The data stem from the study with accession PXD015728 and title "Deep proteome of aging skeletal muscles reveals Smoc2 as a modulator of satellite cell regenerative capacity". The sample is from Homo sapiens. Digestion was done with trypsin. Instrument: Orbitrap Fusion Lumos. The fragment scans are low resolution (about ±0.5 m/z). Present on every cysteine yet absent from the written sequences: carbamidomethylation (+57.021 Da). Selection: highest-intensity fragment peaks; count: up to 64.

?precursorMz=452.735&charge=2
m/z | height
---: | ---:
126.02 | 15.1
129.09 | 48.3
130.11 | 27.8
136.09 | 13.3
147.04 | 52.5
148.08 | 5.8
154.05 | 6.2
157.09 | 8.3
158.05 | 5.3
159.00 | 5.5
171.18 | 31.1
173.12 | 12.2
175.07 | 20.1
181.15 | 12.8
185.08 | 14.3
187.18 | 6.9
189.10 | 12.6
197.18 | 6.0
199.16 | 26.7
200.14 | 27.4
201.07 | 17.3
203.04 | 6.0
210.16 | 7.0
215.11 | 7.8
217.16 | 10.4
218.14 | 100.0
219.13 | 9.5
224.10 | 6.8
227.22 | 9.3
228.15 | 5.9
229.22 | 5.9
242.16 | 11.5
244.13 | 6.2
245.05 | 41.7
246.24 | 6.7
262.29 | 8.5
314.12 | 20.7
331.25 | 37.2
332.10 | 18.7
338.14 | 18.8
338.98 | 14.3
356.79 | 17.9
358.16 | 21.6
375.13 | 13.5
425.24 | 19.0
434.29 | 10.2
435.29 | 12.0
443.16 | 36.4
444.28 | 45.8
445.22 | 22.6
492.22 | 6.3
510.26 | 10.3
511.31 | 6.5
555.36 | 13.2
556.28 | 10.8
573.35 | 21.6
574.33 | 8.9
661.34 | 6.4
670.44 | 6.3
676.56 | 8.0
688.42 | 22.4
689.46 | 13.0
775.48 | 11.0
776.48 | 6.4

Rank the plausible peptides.
ESDLELAK
ID confidence: confident, 99%

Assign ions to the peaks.
ion	m/z
y1-18	129.09
y1	147.04
a2	189.10
b2-18	199.16
y2-18	200.14
b2	217.16
y2	218.14
b3-18	314.12
y3	331.25
b3	332.10
y5-18	555.36
y5	573.35
y5 iso1	574.33
y6-18	670.44
y6	688.42
y6 iso1	689.46
y7	775.48
y7 iso1	776.48

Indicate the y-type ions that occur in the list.
y1, y2, y3, y5, y6 and y7.

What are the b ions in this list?
b2 and b3.